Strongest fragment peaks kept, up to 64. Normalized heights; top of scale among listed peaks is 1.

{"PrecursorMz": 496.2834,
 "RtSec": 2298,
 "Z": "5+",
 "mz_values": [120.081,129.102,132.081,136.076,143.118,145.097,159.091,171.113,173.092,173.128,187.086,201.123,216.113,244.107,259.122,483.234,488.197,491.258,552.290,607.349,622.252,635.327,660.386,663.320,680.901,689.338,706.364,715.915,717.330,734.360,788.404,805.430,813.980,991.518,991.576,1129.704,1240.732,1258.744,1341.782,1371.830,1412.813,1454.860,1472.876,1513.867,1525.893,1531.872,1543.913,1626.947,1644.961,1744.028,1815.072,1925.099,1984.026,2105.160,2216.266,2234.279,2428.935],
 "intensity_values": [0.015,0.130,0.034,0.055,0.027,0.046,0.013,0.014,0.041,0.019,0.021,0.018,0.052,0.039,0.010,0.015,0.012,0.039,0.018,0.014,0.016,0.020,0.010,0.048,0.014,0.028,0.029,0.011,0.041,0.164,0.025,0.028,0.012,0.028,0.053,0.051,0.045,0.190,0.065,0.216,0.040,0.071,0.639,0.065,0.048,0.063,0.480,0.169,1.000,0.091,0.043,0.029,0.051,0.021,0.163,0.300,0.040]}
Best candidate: GWKYQAVTATLEEKRKEKAKI
Estimated probability: 90%
Alternative assignments: none in contention
Modified residues: none
Chemical formula: C112H185N31O32
Calculated monoisotopic mass: 2476.3802 Da
Precursor error: +0.2 ppm
Backbone bonds with an ion: 9 of 20
Precursor neutral mass: 2476.381 Da
Fragment annotation: 136.076: imm. Y | 143.118: int. AV-CO | 145.097: int. TA-CO | 159.091: imm. W | 171.113: int. AV | 173.092: int. TA | 173.128: int. VT-CO | 201.123: int. VT | 216.113: a2 | 244.107: b2 | 491.258: int. KYQA | 635.327: a5 | 663.320: b5 | 706.364: a6 | 717.330: b6-NH3 | 734.360: b6 | 813.980: y14-H2O++ | 1129.704: y9 | 1240.732: y10-H2O | 1258.744: y10 | 1371.830: y11 | 1454.860: y12-H2O | 1472.876: y12 | 1525.893: y13-H2O | 1543.913: y13 | 1626.947: y14-H2O | 1644.961: y14 | 1744.028: y15 | 1815.072: y16 | 1925.099: y17-H2O | 2216.266: y19-H2O | 2234.279: y19

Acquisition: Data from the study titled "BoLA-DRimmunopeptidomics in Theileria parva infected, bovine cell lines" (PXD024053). Species of origin: Bos taurus. Data were acquired on peptides that had not been treated with a protease.